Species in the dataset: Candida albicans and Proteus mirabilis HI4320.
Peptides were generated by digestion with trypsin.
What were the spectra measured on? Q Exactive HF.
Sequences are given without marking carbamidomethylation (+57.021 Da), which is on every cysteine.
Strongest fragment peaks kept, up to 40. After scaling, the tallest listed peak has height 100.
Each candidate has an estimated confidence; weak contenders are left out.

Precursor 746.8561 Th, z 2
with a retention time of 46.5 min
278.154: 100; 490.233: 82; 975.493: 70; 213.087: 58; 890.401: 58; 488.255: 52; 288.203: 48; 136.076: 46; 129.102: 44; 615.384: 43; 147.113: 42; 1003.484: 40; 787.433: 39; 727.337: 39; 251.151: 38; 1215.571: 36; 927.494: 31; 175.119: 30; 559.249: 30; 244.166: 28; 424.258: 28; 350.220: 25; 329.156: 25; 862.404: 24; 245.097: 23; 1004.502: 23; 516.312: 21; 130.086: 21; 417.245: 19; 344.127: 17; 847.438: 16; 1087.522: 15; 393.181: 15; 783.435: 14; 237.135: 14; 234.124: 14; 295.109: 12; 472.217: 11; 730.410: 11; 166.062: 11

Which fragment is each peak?
mz,ion
147.113,y1 +K
278.154,y2 +M
393.181,y3 +D
490.233,y4 +P
329.156,b3 +RGD
559.249,b5 +TE
727.337,b7 +PA
890.401,b8 +Y
1003.484,b9 +L
1215.571,b11 +PD
129.102,y1-H2O
130.086,y1-NH3
862.404,a8
975.493,a9
213.087,internal PD
344.127,internal PDM
136.076,imm Y

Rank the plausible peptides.
RGDTEPAYLPDMK
P(correct): 99%
Other possibilities: nothing close
Another precursor seems to contribute: LHVHDENNECGM[Oxidation]GDVVEIR, 3+, precursor 747.00. Ions: y1 175.119, b2 251.151, y2 288.203, b3 350.220, y3 417.245, y4 516.312, y5 615.384, y6 730.410, y7 787.433